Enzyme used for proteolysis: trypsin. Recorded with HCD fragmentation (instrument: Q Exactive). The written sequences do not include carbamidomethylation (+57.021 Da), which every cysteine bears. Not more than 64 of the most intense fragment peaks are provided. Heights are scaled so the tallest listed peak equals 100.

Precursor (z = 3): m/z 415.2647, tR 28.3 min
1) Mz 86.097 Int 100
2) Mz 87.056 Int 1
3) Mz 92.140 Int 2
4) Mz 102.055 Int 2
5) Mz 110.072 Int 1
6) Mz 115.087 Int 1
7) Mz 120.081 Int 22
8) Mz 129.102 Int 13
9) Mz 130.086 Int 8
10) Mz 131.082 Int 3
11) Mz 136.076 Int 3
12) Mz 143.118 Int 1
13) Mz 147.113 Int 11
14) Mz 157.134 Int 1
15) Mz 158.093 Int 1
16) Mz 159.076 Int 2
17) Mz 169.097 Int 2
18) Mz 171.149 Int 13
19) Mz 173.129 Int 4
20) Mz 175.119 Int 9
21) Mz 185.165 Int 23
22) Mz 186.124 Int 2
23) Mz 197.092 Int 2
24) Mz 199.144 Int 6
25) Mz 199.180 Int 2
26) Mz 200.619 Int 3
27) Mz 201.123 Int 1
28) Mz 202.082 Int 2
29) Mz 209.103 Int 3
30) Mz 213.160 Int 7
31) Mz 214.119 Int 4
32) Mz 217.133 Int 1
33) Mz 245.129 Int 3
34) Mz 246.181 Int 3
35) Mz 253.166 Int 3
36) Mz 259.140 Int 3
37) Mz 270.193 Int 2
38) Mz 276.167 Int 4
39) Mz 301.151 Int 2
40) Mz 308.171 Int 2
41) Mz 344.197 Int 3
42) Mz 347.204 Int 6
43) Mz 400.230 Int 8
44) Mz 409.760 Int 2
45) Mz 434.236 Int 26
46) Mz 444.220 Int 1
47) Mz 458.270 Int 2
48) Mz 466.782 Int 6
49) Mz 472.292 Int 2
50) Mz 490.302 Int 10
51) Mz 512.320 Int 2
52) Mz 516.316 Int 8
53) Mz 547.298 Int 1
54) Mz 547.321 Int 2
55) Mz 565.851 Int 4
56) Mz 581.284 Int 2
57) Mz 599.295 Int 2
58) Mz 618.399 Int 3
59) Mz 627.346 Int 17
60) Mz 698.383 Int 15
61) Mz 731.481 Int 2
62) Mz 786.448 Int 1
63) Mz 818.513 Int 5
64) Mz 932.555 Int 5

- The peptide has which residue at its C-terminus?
  Lysine, symbol K.

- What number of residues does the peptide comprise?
  The peptide is 11 residues long.

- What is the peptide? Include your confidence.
  IVVNSIKPFVK
Assignment confidence: near certain, 99%

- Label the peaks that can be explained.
  86.097 = imm L/I, 87.056 = imm N, 120.081 = imm F, 129.102 = y1-H2O, 130.086 = y1-NH3, 147.113 = y1, 171.149 = int VV-CO, 173.129 = int SI-CO, 185.165 = a2, 186.124 = int VN-CO, 199.144 = int VV, 201.123 = int SI, 202.082 = int NS, 213.160 = b2, 214.119 = int VN, 217.133 = int PF-CO, 245.129 = int PF, 246.181 = y2, 301.151 = int VNS, 344.197 = int PFV, 409.760 = y7^2, 458.270 = y8-NH3^2, 466.782 = y8^2, 472.292 = y4-H2O, 490.302 = y4, 516.316 = y9^2, 565.851 = y10^2, 618.399 = y5, 731.481 = y6, 818.513 = y7, 932.555 = y8